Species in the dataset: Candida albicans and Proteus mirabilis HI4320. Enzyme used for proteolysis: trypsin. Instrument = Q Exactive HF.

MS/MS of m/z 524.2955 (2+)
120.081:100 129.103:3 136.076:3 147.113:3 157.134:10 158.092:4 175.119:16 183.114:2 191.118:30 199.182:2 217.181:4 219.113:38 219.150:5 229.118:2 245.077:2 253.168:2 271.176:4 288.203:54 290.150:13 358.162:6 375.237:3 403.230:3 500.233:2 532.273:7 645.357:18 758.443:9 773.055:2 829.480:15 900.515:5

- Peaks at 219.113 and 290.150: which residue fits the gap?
  For a gap of 71.037, the match is alanine (A), with residue mass 71.037.

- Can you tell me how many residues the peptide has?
  Residues: 9.

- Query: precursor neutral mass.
  Using (m/z − 1.00728) × 2, the mass is 1046.576 Da.

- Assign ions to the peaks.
  175.119 y1 +R; 288.203 y2 +I; 532.273 y4 +ED; 758.443 y6 +II; 829.480 y7 +A; 900.515 y8 +A; 219.113 b2 +FA; 290.150 b3 +A; 403.230 b4 +I; 645.357 b6 +IE; 158.092 y1-NH3; 271.176 y2-NH3; 191.118 a2; 375.237 a4; 229.118 int. DI; 245.077 int. ED; 358.162 int. IED; 120.081 Imm-F

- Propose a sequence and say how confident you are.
  1. FAAIIEDIR (confidence 99%)

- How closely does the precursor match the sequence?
  The calculated m/z is 524.2953, so the error is +0.4 ppm.

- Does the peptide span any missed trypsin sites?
  No.

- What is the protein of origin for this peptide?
  Protein translocase subunit SecA (secA, B4F102, Proteus mirabilis), residues 435 to 443.

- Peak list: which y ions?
  y1, y2, y4, y6, y7 and y8.